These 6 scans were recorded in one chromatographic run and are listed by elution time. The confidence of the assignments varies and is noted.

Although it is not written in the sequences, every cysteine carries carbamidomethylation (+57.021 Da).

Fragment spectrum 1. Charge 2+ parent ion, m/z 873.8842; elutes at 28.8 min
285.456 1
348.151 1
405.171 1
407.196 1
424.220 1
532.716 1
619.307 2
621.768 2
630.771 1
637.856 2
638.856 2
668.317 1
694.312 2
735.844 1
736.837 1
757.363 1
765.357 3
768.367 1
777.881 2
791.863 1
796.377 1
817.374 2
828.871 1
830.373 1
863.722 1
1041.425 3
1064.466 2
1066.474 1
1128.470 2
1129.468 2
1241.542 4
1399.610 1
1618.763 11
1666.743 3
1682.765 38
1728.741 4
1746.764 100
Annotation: 1066.474 = y9; 1618.763 = y13; 768.367 = b6
Peptide matches:
- QNKYFSM[Oxidation]SAEFHNK | possible

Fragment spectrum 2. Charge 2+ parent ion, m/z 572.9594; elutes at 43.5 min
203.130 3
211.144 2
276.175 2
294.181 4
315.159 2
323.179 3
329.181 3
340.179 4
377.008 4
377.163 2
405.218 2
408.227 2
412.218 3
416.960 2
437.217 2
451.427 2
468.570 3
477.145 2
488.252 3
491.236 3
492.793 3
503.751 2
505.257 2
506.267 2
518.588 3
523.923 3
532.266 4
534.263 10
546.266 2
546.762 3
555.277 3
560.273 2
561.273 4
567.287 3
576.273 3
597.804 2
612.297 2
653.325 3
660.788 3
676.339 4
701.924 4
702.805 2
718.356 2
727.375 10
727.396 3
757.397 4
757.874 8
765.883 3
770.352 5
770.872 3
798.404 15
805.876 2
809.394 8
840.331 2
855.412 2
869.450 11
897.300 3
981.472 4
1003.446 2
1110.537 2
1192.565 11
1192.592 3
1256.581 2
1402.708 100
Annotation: no ion series assigned
Peptide matches: unknown

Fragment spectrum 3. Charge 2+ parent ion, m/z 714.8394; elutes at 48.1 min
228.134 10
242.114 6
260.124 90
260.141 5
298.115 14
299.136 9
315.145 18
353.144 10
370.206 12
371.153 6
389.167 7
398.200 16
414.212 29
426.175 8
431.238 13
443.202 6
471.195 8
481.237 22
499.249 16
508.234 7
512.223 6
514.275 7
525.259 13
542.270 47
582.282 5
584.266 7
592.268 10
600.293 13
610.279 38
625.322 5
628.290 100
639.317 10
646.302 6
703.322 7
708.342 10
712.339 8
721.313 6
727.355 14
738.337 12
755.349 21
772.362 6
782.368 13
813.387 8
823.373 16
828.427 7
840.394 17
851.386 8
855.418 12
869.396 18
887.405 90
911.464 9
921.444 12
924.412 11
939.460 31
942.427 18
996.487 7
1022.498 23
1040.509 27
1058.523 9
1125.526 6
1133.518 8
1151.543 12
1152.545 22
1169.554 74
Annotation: no ion series assigned
Peptide matches: no reliable match

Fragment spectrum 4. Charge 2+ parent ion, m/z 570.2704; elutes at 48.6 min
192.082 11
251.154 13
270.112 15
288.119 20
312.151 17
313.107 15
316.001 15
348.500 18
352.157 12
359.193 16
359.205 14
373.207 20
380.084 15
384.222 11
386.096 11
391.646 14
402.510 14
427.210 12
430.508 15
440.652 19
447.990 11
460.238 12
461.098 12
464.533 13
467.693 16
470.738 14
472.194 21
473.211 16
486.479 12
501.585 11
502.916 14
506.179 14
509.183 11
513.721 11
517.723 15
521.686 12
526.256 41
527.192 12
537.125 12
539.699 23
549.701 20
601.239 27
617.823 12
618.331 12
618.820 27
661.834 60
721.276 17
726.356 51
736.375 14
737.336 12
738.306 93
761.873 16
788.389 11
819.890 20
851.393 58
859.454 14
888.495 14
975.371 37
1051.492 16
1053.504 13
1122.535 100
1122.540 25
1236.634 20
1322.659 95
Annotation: no ion series assigned
Peptide matches: none found

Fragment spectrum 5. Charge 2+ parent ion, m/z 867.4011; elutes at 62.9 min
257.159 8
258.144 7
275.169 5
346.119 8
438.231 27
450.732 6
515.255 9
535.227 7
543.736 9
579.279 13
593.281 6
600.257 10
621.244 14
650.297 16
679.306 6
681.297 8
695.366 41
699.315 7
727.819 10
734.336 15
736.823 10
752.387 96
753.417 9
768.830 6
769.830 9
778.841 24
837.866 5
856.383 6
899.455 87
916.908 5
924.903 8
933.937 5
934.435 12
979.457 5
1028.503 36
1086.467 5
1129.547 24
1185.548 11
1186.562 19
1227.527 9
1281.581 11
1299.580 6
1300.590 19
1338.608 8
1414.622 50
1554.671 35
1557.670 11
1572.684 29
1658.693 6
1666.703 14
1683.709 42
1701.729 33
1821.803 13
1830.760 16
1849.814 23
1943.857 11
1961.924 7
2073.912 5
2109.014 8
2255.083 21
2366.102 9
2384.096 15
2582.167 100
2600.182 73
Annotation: no ion series assigned
Peptide matches: no peptide assigned

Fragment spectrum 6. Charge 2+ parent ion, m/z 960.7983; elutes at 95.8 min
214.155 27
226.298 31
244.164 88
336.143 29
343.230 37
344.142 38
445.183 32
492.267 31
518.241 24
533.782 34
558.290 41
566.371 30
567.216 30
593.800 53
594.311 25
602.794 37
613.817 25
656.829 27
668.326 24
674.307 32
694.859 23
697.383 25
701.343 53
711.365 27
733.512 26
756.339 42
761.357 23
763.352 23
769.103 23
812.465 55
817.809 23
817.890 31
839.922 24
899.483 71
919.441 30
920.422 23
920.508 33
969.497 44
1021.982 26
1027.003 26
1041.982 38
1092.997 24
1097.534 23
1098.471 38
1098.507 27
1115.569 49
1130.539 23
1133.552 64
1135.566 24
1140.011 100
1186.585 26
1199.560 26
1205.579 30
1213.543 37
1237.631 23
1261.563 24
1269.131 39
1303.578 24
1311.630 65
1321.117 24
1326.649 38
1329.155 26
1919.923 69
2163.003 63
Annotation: no ion series assigned
Peptide matches: none found

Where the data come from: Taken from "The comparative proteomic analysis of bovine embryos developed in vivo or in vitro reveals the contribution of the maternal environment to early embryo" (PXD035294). Taxonomy: Bos taurus. Protein cleavage by trypsin. Source instrument: timsTOF.